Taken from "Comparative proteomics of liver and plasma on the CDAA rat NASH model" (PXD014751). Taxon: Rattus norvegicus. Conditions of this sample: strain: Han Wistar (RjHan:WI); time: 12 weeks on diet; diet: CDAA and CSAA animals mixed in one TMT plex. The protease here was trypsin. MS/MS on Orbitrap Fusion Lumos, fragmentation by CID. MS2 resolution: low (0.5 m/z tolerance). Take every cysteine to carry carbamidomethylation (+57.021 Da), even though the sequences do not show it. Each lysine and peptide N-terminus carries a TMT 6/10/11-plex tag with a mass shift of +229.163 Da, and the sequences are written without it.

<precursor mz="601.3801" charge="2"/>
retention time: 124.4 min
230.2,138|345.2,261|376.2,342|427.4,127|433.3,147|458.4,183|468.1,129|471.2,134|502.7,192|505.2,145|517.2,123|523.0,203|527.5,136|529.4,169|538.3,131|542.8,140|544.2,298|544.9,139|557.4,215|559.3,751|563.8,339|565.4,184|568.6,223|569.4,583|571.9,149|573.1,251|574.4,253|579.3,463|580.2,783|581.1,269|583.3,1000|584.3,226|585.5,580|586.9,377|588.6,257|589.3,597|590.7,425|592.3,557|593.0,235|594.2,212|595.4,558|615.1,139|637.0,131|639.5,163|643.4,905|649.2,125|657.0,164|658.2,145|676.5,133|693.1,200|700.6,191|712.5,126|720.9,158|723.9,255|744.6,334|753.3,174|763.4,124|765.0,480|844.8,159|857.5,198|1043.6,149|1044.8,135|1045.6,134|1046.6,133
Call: DLTPGLK
Probability correct: 75%
Other possibilities: none
Measured neutral mass: 1200.746 Da
Annotated peaks:
ion	m/z
y4	643.4
b3	559.3
prec-H2O++	592.3
y1	376.2
y5	744.6
b1	345.2
y6	857.5
b2	458.4
y3-NH3	529.4